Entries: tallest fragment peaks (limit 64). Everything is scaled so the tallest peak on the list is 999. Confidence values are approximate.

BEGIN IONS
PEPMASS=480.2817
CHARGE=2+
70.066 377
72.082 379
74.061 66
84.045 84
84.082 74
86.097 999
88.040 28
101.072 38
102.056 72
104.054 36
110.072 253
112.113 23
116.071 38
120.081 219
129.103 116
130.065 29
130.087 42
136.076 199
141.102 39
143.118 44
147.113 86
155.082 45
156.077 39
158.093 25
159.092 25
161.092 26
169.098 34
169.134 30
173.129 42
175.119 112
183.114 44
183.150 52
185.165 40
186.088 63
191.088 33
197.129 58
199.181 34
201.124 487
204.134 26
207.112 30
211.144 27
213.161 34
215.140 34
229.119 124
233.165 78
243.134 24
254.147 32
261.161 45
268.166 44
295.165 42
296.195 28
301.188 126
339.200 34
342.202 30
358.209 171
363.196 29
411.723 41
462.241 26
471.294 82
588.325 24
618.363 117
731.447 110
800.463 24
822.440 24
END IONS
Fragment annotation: y1 +K = 147.11, y2 +G = 204.13, y3 +P = 301.19, y4 +G = 358.21, y5 +L = 471.29, y6 +F = 618.36, y7 +I = 731.45, b2 +DI = 229.12, b3 +I = 342.20, y1-H2O = 129.10, y1-NH3 = 130.09, a1 = 88.04, a2 = 201.12, internal GP = 155.08, internal IF-CO = 233.17, internal IF = 261.16, internal LGP = 268.17, Imm-P = 70.07, Imm-K-NH3 = 84.08, Imm-L/I = 86.10, Imm-F = 120.08
Call: DIIFLGPGK
Confidence: 99%
Modified residues: none
Chemical formula: C46H74N10O12
Calculated monoisotopic mass: 958.5488 Da
Precursor mass error: +0.1 ppm
Bonds covered: 7 of 8
From protein: L-glutamyl-[BtrI acyl-carrier protein] decarboxylase (btrK1, A0ABY3Z2N5)
Residues: 91-99
Species: Streptomyces rimosus

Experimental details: Sample organism: Streptomyces rimosus subsp. rimosus. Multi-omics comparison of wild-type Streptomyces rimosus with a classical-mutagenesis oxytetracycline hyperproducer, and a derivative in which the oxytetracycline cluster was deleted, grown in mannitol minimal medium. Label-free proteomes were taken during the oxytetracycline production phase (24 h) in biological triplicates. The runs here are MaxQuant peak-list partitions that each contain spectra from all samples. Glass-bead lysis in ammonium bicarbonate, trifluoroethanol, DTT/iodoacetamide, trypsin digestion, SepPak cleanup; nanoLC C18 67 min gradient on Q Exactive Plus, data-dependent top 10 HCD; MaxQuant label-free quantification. Experimental condition: material: cells. The digesting enzyme was trypsin. The software merged each recognised isotope cluster into one peak at charge 1.